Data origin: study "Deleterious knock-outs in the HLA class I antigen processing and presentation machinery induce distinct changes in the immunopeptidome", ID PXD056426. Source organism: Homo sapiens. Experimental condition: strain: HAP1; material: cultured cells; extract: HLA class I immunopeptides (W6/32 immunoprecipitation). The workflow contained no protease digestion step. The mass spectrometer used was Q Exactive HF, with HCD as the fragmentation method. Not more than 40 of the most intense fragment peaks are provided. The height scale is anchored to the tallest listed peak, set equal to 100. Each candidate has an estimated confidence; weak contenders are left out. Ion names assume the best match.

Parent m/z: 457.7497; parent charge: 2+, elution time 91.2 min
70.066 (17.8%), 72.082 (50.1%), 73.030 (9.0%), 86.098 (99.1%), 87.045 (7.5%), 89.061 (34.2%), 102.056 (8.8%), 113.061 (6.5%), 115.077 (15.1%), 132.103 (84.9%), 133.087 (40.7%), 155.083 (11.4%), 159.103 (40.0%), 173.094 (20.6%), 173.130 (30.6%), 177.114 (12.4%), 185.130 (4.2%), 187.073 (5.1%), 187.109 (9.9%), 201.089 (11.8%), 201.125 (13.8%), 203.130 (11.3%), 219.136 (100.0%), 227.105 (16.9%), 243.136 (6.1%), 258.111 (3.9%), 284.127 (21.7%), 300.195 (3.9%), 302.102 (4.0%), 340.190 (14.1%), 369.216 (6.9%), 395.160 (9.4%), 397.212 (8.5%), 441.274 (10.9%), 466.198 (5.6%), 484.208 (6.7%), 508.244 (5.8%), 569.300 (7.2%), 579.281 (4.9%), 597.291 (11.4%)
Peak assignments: y2 = 219.136; imm. L/I = 86.098; y1 = 132.103; imm. V = 72.082; int EGP = 284.127; a2 = 173.094; imm. P = 70.066; int PE = 227.105; int PEL = 340.190; y2-H2O = 201.125; b2 = 201.089; b6 = 597.291; int GP = 155.083; int VS = 187.109; imm. E = 102.056; int GPEL = 397.212; a6 = 569.300; b5 = 484.208; int EL = 243.136; b5-H2O = 466.198; int EG = 187.073; b6-H2O = 579.281; b3 = 258.111; y3-H2O = 300.195
Call: AEGPELVSL (confident)
Error: +10.0 ppm
Share of listed intensity explained: 69%
Cleavages seen: 6 of 8